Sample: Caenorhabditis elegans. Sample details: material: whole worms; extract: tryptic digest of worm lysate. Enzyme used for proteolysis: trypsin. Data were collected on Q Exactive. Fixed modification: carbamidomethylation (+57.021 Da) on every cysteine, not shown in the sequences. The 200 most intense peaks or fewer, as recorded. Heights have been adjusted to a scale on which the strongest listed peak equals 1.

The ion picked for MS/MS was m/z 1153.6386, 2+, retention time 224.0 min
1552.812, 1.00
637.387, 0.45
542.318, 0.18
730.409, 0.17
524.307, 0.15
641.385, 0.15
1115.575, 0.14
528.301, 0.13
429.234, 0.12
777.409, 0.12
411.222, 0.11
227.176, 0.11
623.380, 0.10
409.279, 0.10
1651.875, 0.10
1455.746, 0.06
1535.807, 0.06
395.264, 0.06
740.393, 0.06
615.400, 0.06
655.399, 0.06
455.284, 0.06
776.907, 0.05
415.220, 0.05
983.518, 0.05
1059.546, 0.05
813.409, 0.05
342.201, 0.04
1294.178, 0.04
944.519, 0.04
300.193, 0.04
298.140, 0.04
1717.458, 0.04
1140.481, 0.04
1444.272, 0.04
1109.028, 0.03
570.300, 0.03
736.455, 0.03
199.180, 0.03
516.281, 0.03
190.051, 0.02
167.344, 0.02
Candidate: LILDSIVPPLFDAVLFDYQK
Estimated confidence: fairly confident, 90%
Modified residues: none
Matched intensity: 61%
Bonds covered: 8 of 19
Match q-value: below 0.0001
Order not shown by the fragments: L3-D4, P9-D12, A13-V14, L15-K20
Peak labels: 813.409 y6, 983.518 y8 +AV, 1455.746 y12, 1552.812 y13 +P, 776.907 y13^2+, 1651.875 y14 +V, 227.176 b2 +LI, 455.284 b4 +LD, 542.318 b5 +S, 655.399 b6 +I, 524.307 b5-18, 637.387 b6-18, 736.455 b7-18, 199.180 a2, 300.193 int SIV, 342.201 int ILD, 415.220 int DSIV, 429.234 int ILDS